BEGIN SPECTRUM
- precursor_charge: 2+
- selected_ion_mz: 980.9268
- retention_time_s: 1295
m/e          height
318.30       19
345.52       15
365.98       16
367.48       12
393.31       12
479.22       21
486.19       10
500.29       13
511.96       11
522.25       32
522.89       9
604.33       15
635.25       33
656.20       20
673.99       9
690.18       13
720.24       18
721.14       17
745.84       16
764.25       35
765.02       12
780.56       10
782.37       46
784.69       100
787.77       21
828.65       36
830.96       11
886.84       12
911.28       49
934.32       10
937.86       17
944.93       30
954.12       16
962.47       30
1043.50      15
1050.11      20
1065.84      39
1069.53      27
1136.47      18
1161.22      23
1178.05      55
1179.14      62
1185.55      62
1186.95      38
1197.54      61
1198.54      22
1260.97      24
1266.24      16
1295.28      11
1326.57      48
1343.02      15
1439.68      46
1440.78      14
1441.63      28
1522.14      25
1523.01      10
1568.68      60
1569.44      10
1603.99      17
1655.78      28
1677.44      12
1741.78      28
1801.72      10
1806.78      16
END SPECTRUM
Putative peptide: [+304.2071]-SSSSEEASQELESDDG, confident
Modified residues: a TMTpro tag on the N-terminus | Mass error: +1.9 ppm | Measured neutral mass: 1959.839 Da
Annotation:
393.31,y4
479.22,b2
522.25,y5
635.25,y6
764.25,y7
782.37,b5
911.28,b6
1069.53,b8
1197.54,b9
1198.54,b9 iso1
1326.57,b10
1439.68,b11
1440.78,b11 iso1
1568.68,b12
1655.78,b13

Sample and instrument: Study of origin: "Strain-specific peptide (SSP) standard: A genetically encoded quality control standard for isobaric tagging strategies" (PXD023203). The sample material stems from Mus musculus. A TMTpro 16-plex reference sample built from liver proteomes of eight genetically divergent mouse strains serves as a standard to measure reporter-ion interference, using peptides carrying strain-specific missense variants. The same mixed standard was injected in triplicate with three acquisition methods (high-resolution MS2, SPS-MS3, real-time-search MS3), each with and without FAIMS ion mobility. Sample details: material: liver; mixed channels: liver from 8 mouse strains (129S1/SvImJ, A/J, C57BL/6J, CAST/EiJ, NOD/ShiLtJ, NZO/HlLtJ, PWK/PhJ, WSB/EiJ). Enzymatic digestion was performed using trypsin. Measured on Orbitrap Eclipse (CID). Expect fragment mass errors of up to 0.5 m/z.